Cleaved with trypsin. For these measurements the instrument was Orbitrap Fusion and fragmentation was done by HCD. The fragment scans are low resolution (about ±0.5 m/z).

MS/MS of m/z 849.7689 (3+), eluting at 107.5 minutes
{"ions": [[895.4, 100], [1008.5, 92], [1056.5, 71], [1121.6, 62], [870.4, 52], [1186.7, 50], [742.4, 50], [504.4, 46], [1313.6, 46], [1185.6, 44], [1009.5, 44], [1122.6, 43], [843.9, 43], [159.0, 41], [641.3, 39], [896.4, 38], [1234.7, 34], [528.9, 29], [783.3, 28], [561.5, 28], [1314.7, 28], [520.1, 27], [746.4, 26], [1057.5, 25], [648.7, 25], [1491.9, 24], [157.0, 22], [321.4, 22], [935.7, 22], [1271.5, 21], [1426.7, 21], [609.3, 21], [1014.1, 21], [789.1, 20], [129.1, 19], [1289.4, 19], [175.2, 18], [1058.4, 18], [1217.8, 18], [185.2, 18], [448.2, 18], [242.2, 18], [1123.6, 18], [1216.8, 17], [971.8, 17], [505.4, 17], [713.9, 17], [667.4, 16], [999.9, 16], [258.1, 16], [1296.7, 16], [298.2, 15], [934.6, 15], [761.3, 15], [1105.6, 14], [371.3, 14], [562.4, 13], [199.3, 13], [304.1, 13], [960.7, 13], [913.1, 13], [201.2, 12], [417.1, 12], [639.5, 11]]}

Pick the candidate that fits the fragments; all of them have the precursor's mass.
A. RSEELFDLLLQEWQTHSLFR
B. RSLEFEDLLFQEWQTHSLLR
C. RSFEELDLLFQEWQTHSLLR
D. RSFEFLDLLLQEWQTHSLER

Which one? D, RSFEFLDLLLQEWQTHSLER. Count the b and y ions that match: 4 for A, 3 for B, 5 for C and 27 for D.

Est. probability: 0.99
Annotated peaks: 129.1 = a(1), 159.0 = Imm-W, 175.2 = y(1), 304.1 = y(2), 321.4 = y(5)^2, 417.1 = y(3), 448.2 = b(7)^2, 504.4 = y(4), 505.4 = y(4) 13C, 520.1 = b(4), 528.9 = y(8)^2, 561.5 = b(9)^2, 641.3 = y(5), 667.4 = b(5), 713.9 = y(11)^2, 742.4 = y(6), 746.4 = b(12)^2, 843.9 = parent-H2O^3, 870.4 = y(7), 895.4 = b(7), 896.4 = b(7) 13C, 1008.5 = b(8), 1009.5 = b(8) 13C, 1056.5 = y(8), 1057.5 = y(8) 13C, 1121.6 = b(9), 1185.6 = y(9), 1234.7 = b(10), 1313.6 = y(10), 1314.7 = y(10) 13C, 1426.7 = y(11), 1491.9 = b(12)